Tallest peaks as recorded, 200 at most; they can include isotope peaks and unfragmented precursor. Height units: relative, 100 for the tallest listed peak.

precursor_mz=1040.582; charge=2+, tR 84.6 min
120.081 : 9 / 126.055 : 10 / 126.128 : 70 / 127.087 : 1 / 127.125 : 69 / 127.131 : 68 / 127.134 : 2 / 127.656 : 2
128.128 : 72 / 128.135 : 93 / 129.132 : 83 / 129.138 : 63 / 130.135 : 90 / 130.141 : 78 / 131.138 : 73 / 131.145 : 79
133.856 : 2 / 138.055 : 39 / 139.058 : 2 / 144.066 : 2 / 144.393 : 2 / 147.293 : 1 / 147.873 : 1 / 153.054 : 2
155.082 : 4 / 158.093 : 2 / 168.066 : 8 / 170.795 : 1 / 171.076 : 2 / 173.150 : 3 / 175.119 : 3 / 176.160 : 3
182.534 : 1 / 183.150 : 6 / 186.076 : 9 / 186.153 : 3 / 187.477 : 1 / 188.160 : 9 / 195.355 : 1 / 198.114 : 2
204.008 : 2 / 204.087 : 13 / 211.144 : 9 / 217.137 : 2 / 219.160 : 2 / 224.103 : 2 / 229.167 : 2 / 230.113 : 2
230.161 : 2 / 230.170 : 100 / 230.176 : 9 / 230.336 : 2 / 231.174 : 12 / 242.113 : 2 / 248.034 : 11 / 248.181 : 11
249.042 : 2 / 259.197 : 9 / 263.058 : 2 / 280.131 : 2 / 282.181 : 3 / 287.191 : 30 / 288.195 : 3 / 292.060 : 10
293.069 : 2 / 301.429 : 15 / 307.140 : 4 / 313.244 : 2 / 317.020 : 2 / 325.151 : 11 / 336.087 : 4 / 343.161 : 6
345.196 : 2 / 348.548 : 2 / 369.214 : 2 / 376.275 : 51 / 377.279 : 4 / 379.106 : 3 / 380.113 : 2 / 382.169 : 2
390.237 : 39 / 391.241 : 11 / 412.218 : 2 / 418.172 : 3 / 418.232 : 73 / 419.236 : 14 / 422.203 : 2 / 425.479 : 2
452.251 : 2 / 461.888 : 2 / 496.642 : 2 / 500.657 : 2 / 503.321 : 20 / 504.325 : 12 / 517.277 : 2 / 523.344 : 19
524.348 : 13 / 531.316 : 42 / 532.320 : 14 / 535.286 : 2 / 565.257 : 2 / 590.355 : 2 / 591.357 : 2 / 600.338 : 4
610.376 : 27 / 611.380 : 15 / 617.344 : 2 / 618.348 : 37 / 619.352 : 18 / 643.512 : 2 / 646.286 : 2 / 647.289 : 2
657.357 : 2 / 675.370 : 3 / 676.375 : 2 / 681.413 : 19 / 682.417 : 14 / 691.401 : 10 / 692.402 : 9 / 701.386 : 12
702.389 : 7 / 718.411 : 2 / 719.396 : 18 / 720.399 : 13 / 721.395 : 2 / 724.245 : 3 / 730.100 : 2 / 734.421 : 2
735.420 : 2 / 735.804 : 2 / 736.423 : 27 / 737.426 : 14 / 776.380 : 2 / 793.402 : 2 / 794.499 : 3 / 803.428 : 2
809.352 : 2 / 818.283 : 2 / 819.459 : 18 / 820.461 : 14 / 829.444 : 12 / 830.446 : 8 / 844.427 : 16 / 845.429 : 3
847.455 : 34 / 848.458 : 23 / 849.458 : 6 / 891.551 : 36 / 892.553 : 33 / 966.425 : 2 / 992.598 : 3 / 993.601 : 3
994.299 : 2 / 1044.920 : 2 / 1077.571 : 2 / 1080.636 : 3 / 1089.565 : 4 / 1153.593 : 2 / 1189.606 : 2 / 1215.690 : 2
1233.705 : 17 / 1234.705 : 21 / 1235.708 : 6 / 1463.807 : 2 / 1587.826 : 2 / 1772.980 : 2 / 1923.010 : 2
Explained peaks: {"376.275": "y1", "523.344": "y2", "610.376": "y3", "681.413": "y4", "794.499": "y5", "891.551": "y6", "992.598": "y7", "1233.705": "y10", "287.191": "b1", "418.232": "b2", "531.316": "b3", "618.348": "b4", "719.396": "b5", "847.455": "b6", "1189.606": "b10", "1215.690": "y10-H2O", "600.338": "b4-H2O", "701.386": "b5-H2O", "829.444": "b6-H2O", "259.197": "a1", "390.237": "a2", "503.321": "a3", "590.355": "a4", "691.401": "a5", "819.459": "a6", "127.087": "PG-CO internal", "155.082": "PG internal", "183.150": "PL-CO internal", "211.144": "PL internal", "224.103": "PGS-H2O internal", "230.113": "TQ internal", "242.113": "PGS internal", "282.181": "PLA internal", "343.161": "PGST internal", "369.214": "PLAS internal", "120.081": "immonium F", "230.170": "whole tag", "126.128": "tag reporter", "127.125": "tag reporter", "127.131": "tag reporter", "127.134": "tag reporter", "128.128": "tag reporter", "128.135": "tag reporter", "129.132": "tag reporter", "129.138": "tag reporter", "130.135": "tag reporter", "130.141": "tag reporter", "131.138": "tag reporter", "131.145": "tag reporter", "231.174": "whole tag 13C", "288.195": "b1 13C", "377.279": "y1 13C", "391.241": "a2 13C", "419.236": "b2 13C", "504.325": "a3 13C", "524.348": "y2 13C", "532.320": "b3 13C", "611.380": "y3 13C", "619.352": "b4 13C", "682.417": "y4 13C", "702.389": "b5-H2O 13C", "720.399": "b5 13C", "820.461": "a6 13C", "830.446": "b6-H2O 13C", "848.458": "b6 13C", "849.458": "b6 13C2", "892.553": "y6 13C", "993.601": "y7 13C", "1234.705": "y10 13C", "1235.708": "y10 13C2"}
Best candidate: [+229.1629]-GMISTQPGSTPLASFK[+229.1629]
How sure: 0.99
Modifications: a TMT 6/10/11-plex tag on the N-terminus and a TMT 6/10/11-plex tag on K16; Cleavages seen: 13 of 15; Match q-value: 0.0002; Neutral mass: 2079.149 Da; Order not shown by the fragments: P7-S9

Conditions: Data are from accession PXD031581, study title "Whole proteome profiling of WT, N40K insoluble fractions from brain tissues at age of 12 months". The sample originates from Mus musculus. The sample: run type: fraction series; material: hippocampus; time: 12 months of age; extract: RIPA-insoluble fraction (8 M urea, 2% SDS); tmt mix: wild type and N40K transgenic; fraction: 28. Digestion was done with trypsin. The measurements used Q Exactive HF as the mass spectrometer and HCD for fragmentation.